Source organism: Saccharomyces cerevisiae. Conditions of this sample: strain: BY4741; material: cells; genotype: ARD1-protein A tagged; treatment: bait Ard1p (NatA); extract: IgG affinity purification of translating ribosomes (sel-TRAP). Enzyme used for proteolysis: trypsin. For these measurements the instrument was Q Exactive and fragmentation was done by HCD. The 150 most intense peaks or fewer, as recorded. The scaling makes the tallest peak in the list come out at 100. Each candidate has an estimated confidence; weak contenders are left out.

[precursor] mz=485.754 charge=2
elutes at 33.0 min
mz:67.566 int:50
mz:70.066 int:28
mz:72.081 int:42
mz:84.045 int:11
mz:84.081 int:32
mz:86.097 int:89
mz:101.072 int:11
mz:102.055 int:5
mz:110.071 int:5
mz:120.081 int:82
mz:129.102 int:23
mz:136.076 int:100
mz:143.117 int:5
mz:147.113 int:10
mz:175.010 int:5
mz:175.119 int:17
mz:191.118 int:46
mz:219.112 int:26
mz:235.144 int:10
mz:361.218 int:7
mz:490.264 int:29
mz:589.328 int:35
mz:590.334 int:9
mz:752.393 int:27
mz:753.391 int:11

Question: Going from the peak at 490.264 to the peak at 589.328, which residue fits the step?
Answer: The two peaks differ by 99.064; this matches valine (V), residue mass 99.068.

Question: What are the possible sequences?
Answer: AFYVEVSR
ID confidence: 99%
Alternatives: nothing close

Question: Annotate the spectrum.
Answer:
immonium Y	136.076
immonium F	120.081
a2	191.118
immonium V	72.081
y5	589.328
y4	490.264
y6	752.393
b2	219.112
y1	175.119
immonium E-H2O	84.045
y6 iso1	753.391
y5 iso1	590.334
y3	361.218
immonium E	102.055

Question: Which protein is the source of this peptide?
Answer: Probable ATP-dependent RNA helicase DHR1 (ECM16, Q04217), residues 373 to 380.

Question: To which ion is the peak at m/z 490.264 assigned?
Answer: Peak at m/z 490.264, assigned y4: the last 4 residues (EVSR), charge 1+.